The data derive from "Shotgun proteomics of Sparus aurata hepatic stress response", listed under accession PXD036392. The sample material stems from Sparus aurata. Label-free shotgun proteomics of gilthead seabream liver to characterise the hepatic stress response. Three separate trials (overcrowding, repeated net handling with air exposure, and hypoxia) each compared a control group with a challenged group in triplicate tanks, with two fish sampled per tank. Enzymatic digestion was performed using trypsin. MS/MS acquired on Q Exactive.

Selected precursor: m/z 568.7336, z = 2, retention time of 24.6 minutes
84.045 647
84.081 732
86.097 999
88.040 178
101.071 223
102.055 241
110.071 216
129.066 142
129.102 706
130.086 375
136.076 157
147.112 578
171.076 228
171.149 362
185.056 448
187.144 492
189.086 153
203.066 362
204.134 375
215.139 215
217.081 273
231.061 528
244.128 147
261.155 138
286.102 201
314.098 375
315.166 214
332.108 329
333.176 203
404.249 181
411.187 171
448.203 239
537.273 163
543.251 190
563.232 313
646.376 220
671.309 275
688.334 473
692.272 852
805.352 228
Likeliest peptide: DDTLEDDEGK - confident
Molecular formula: C44H69N11O24
Precursor error: +0.8 ppm
Explained intensity: 71%
Bond coverage: 8 of 9
Source protein: Eukaryotic translation initiation factor 2 subunit 2 (EIF2S2, A0A671VTR2)
Position in protein: 166-175
Species: Sparus aurata
Residues whose order the peaks leave open: none
Fragment annotation: Imm-L/I (86.097) | y6 (692.272) | Imm-K-NH3 (84.081) | y1-H2O (129.102) | Imm-E-H2O (84.045) | y1 (147.112) | b2 (231.061) | TL-CO internal (187.144) | y2 (204.134) | y1-NH3 (130.086) | b3-H2O (314.098) | a2 (203.066) | b3 (332.108) | y5 (563.232) | DT internal (217.081) | Imm-E (102.055) | y4 (448.203) | y7 (805.352) | TL internal (215.139) | y3-H2O (315.166) | y3 (333.176) | a1 (88.040) | DT-CO internal (189.086)